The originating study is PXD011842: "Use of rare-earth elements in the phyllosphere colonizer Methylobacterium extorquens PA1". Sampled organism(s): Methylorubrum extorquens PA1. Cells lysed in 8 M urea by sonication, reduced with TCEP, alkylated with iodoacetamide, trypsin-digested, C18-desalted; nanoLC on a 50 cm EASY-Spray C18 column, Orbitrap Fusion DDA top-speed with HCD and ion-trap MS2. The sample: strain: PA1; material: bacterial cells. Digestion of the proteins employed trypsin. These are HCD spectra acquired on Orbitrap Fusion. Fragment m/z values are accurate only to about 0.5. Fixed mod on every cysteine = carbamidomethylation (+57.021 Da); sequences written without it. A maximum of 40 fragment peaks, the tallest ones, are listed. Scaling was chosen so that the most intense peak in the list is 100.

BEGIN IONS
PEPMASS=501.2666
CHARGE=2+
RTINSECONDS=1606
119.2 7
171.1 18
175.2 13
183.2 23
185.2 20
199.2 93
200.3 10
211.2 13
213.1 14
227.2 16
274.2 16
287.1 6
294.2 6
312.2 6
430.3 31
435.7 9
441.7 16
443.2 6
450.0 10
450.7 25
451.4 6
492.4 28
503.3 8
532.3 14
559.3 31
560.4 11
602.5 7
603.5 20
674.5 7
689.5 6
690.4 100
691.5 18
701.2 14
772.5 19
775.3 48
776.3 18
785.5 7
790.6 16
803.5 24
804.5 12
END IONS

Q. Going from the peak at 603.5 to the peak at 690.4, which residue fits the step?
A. The two peaks differ by 86.9; this matches serine (S), residue mass 87.0.

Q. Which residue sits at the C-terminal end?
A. The residue is arginine (R).

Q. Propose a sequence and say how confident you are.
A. TPISAEEVR
Est. probability: 99%
Alternative assignments: none found

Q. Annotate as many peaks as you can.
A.
171.1  a2
175.2  y1
199.2  b2
274.2  y2
294.2  b3-H2O
312.2  b3
492.4  parent-H2O(2+)
532.3  y4
603.5  y5
690.4  y6
691.5  y6+i
785.5  y7-H2O
803.5  y7
804.5  y7+i

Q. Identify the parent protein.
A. Parvulin-like PPIase (KEC54_26695, A0AAX3WEU1), residues 52 to 60; the same sequence is also encoded elsewhere (other genes: 2).

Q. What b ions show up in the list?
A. b2 and b3.

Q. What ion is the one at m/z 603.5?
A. m/z 603.5 = y5; the last 5 residues (AEEVR), charge 1+.